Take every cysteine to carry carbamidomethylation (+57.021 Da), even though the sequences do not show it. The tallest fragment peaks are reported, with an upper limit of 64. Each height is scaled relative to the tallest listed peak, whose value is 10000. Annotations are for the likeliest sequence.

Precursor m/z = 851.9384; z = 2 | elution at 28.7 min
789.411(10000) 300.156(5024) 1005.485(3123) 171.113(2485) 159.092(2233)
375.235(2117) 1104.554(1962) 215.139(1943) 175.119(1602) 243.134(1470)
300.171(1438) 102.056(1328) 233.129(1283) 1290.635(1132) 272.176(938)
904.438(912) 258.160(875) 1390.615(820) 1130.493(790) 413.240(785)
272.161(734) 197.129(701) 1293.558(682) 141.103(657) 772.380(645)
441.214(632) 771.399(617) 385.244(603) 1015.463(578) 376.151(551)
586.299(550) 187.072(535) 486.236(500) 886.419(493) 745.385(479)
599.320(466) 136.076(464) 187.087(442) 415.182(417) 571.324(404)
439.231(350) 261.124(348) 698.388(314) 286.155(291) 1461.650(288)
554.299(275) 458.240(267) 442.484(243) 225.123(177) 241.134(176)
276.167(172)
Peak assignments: y1 +R at 175.119 | y3 +SL at 375.235 | y7 at 789.411 | y8 +D at 904.438 | y9 +T at 1005.485 | y10 +V at 1104.554 | y11 +W at 1290.635 | b2 +LG at 171.113 | b3 +E at 300.156 | b4 +L at 413.240 | b5 +W at 599.320 | b6 +V at 698.388 | y7-H2O at 771.399 | y7-NH3 at 772.380 | y8-H2O at 886.419 | a3 at 272.161 | a4 at 385.244 | a5 at 571.324 | internal GE at 187.072 | internal EL-CO at 215.139 | internal EL-H2O at 225.123 | internal EL at 243.134 | internal WV-CO at 258.160 | internal LW-CO at 272.176 | internal WV at 286.155 | internal LW at 300.171 | internal TDPT at 415.182 | internal GELW at 486.236 | imm E at 102.056 | imm W at 159.092
ID: LGELWVTDPTTDSLR
Estimated confidence: near certain, 99%
Calculated monoisotopic mass: 1701.8574 Da
Mass error: +2.9 ppm
Explained intensity: 81%
Cleavages seen: 9 of 14
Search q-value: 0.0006
Measured neutral mass: 1701.862 Da
Residues the ladder does not order: L1-G2, P9-D12, S13-L14

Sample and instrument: Biological source: Mus musculus. The sample: material: plantaris tendon; genotype: wild type; treatment: mechanical overload; time: 7 days overload; extract: 4 M guanidine-HCl soluble fraction. Proteins were cut into peptides with trypsin. The mass spectrometer used for acquisition was Q Exactive.